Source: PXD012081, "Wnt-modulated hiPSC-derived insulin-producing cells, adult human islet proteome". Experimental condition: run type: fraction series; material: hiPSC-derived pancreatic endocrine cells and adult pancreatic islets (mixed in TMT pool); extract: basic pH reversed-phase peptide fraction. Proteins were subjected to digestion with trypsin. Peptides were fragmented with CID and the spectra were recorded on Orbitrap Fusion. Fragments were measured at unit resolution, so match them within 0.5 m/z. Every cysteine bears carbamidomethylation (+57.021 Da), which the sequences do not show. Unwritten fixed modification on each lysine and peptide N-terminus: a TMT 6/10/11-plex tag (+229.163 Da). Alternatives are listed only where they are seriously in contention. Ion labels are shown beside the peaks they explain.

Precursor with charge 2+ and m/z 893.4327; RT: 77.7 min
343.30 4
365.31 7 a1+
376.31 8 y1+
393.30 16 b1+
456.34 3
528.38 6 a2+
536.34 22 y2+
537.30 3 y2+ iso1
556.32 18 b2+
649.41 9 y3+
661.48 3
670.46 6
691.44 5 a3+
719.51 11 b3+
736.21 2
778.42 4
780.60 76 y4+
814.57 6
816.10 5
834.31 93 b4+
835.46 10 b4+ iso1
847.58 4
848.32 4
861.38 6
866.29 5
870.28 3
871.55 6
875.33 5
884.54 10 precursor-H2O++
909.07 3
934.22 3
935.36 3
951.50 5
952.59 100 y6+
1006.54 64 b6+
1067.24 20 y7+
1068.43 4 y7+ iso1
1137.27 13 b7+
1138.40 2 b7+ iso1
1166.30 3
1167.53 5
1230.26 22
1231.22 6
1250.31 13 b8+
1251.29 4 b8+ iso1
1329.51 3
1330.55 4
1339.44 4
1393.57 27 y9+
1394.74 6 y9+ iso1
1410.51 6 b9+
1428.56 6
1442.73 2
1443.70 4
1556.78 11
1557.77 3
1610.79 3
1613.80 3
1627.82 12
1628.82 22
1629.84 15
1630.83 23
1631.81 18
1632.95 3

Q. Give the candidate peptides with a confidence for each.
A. {"YYYDGDMICK": "almost certain"}

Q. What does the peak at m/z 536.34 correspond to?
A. mz=536.34; ion=y2+; description=the last 2 residues (CK), charge 1+

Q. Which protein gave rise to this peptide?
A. GA-binding protein alpha chain (GABPA, Q06546), residues 380 to 389.